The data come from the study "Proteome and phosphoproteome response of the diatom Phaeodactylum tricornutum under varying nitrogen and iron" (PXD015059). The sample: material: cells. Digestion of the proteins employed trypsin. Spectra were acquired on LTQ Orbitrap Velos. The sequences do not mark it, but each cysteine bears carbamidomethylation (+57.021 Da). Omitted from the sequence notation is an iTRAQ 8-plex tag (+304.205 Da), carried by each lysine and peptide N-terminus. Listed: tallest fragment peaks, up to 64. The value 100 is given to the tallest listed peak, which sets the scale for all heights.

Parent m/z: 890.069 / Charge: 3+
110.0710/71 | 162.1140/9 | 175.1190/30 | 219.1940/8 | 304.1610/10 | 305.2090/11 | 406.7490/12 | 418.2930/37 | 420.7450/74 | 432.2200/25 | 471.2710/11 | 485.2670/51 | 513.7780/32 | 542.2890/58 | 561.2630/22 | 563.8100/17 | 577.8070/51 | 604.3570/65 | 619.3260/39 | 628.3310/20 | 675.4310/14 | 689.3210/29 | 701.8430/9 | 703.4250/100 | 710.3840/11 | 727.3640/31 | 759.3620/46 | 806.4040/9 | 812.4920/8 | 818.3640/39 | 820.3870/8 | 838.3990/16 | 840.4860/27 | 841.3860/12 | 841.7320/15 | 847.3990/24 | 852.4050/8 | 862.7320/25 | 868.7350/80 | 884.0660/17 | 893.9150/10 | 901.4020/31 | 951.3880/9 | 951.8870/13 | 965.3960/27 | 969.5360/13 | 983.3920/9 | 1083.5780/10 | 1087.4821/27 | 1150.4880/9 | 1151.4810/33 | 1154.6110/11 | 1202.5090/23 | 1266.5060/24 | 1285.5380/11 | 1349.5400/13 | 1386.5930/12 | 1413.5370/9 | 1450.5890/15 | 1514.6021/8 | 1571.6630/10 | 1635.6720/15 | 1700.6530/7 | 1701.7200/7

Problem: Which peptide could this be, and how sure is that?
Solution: IGEVHEGGATM(+15.99)DWM(+15.99)EQEQER
Match probability: 99%
Could also be: none

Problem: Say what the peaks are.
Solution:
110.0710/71 immonium H | 162.1140/9 unknown | 175.1190/30 y1 | 219.1940/8 unknown | 304.1610/10 y2 | 305.2090/11 unknown | 406.7490/12 unknown | 418.2930/37 b1 | 420.7450/74 b5 2+ | 432.2200/25 y3 | 471.2710/11 unknown | 485.2670/51 b6 2+ | 513.7780/32 b7 2+ | 542.2890/58 b8 2+ | 561.2630/22 y4 | 563.8100/17 unknown | 577.8070/51 b9 2+ | 604.3570/65 b3 | 619.3260/39 b10-H2O 2+ | 628.3310/20 b10 2+ | 675.4310/14 a4 | 689.3210/29 y5 | 701.8430/9 b11 2+ | 703.4250/100 b4 | 710.3840/11 unknown | 727.3640/31 unknown | 759.3620/46 b12 2+ | 806.4040/9 unknown | 812.4920/8 a5 | 818.3640/39 y6 | 820.3870/8 unknown | 838.3990/16 unknown | 840.4860/27 b5 | 841.3860/12 unknown | 841.7320/15 unknown | 847.3990/24 unknown | 852.4050/8 b13 2+ | 862.7320/25 unknown | 868.7350/80 prec-CH4SO 3+ | 884.0660/17 prec-H2O 3+ | 893.9150/10 unknown | 901.4020/31 y7-CH4SO | 951.3880/9 y16-CH4SO 2+ | 951.8870/13 y16-CH4SO 2+ isotope | 965.3960/27 y7 | 969.5360/13 b6 | 983.3920/9 y16 2+ | 1083.5780/10 b8 | 1087.4821/27 y8-CH4SO | 1150.4880/9 unknown | 1151.4810/33 y8 | 1154.6110/11 b9 | 1202.5090/23 y9-CH4SO | 1266.5060/24 y9 | 1285.5380/11 unknown | 1349.5400/13 y10-CH4SO | 1386.5930/12 unknown | 1413.5370/9 y10 | 1450.5890/15 y11-CH4SO | 1514.6021/8 y11 | 1571.6630/10 unknown | 1635.6720/15 y14-CH4SO | 1700.6530/7 unknown | 1701.7200/7 unknown

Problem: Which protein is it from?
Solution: Tr-type G domain-containing protein (PTTT1_LOCUS51965, A0A8J9X7A6), residues 60 to 79.

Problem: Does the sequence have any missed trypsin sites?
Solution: The peptide contains none.

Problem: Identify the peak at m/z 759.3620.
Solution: For m/z 759.3620, the assignment is b12 2+: the first 12 residues (IGEVHEGGATMD), charge 2+.

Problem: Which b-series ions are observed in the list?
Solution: b1, b3, b4, b5, b6, b7, b8, b9, b10, b11, b12 and b13.